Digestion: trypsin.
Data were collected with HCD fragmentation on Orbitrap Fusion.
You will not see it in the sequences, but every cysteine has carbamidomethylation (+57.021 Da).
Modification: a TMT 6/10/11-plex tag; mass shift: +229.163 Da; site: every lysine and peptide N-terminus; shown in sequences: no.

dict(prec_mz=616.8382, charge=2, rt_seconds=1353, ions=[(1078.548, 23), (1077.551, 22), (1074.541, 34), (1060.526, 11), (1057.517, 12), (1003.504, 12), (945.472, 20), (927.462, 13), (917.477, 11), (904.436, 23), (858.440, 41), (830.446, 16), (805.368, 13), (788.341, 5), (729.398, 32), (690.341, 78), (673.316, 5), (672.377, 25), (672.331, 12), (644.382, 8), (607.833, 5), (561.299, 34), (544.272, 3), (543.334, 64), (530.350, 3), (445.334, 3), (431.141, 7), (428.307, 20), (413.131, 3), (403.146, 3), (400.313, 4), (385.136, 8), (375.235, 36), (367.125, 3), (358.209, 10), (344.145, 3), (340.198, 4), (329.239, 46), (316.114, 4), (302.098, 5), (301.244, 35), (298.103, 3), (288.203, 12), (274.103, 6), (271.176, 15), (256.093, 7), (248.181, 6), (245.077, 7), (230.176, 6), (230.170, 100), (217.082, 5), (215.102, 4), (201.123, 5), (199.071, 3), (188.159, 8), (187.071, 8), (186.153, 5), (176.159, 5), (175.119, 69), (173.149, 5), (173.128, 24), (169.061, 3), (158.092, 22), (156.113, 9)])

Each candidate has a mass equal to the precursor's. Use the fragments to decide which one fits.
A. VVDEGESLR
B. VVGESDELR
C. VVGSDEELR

Answer: A

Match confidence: confident
Assignments:
- 158.092: y1-NH3
- 169.061: internal-EG-H2O
- 173.128: internal-SL-CO
- 175.119: y1
- 187.071: internal-EG
- 199.071: internal-ES-H2O
- 201.123: internal-SL
- 215.102: internal-VD
- 217.082: internal-ES
- 230.170: tag ion
- 245.077: internal-DE
- 256.093: internal-GES-H2O
- 271.176: y2-NH3
- 274.103: internal-GES
- 288.203: y2
- 298.103: internal-EGE-H2O
- 301.244: a1
- 302.098: internal-DEG
- 316.114: internal-EGE
- 329.239: b1
- 344.145: internal-VDE
- 358.209: y3-NH3
- 375.235: y3
- 400.313: a2
- 403.146: internal-EGES
- 428.307: b2
- 431.141: internal-DEGE
- 543.334: b3
- 544.272: y5-NH3
- 561.299: y5
- 607.833: p-H2O^2
- 644.382: a4
- 672.331: y6-H2O
- 672.377: b4
- 673.316: y6-NH3
- 690.341: y6
- 729.398: b5
- 788.341: y7-NH3
- 805.368: y7
- 830.446: a6
- 858.440: b6
- 904.436: y8
- 917.477: a7
- 927.462: b7-H2O
- 945.472: b7